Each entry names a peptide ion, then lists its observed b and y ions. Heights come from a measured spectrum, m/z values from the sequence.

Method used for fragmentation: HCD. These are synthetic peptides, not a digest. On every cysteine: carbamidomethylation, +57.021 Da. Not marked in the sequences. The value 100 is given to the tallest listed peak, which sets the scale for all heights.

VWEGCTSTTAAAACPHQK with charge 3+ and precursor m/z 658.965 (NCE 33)
147.113 : 21 = y1
275.171 : 17 = y2
286.155 : 71 = b2
406.198 : 3 = y7(2+)
412.230 : 27 = y3
415.198 : 6 = b3
441.716 : 10 = y8(2+)
477.235 : 6 = y9(2+)
509.283 : 100 = y4
527.759 : 3 = y10(2+)
578.282 : 3 = y11(2+)
621.798 : 5 = y12(2+)
669.314 : 32 = y5
672.322 : 6 = y13(2+)
740.351 : 66 = y6
780.848 : 15 = y15(2+)
811.388 : 76 = y7
845.370 : 19 = y16(2+)
882.425 : 93 = y8
953.462 : 57 = y9
1054.510 : 40 = y10
1155.557 : 22 = y11
1242.590 : 24 = y12
1343.637 : 9 = y13

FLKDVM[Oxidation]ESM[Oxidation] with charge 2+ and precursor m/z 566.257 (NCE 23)
166.053 : 100 = y1
253.085 : 71 = y2
261.160 : 38 = b2
375.696 : 2 = b6(2+)
382.128 : 17 = y3
389.255 : 7 = b3
436.180 : 1 = y7(2+)
440.218 : 6 = b7(2+)
483.734 : 17 = b8(2+)
492.722 : 4 = y8(2+)
504.282 : 9 = b4
529.163 : 36 = y4
603.350 : 32 = b5
628.232 : 4 = y5
743.259 : 13 = y6
750.385 : 33 = b6
871.354 : 95 = y7
879.428 : 54 = b7
966.460 : 72 = b8
984.438 : 13 = y8

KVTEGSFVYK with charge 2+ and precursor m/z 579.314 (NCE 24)
147.113 : 15 = y1
228.171 : 27 = b2
310.176 : 23 = y2
329.218 : 5 = b3
409.245 : 3 = y3
424.729 : 1 = b8(2+)
458.261 : 8 = b4
465.732 : 1 = y8(2+)
506.261 : 2 = b9(2+)
515.282 : 2 = b5
556.313 : 2 = y4
643.345 : 2 = y5
700.366 : 17 = y6
749.383 : 5 = b7
829.409 : 11 = y7
848.451 : 22 = b8
930.457 : 100 = y8
1011.515 : 15 = b9
1029.525 : 50 = y9

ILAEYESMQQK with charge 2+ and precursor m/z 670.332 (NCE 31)
147.113 : 5 = y1
227.175 : 75 = b2
275.171 : 9 = y2
298.213 : 20 = b3
403.230 : 13 = y3
427.255 : 6 = b4
457.208 : 3 = y7(2+)
534.270 : 14 = y4
621.302 : 38 = y5
750.345 : 29 = y6
913.408 : 51 = y7
1042.451 : 29 = y8
1113.488 : 100 = y9
1226.572 : 16 = y10

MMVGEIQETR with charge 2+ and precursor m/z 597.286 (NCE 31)
175.119 : 4 = y1
263.088 : 48 = b2
276.167 : 10 = y2
362.157 : 5 = b3
405.209 : 6 = y3
419.178 : 1 = b4
466.246 : 5 = y8(2+)
533.268 : 17 = y4
548.221 : 1 = b5
646.352 : 22 = y5
775.394 : 12 = y6
832.416 : 100 = y7
931.484 : 92 = y8
1062.525 : 15 = y9

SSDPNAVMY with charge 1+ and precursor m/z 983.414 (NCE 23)
501.194 : 3 = b5
572.231 : 28 = b6
671.299 : 100 = b7
694.323 : 18 = y6
802.340 : 46 = b8
809.350 : 3 = y7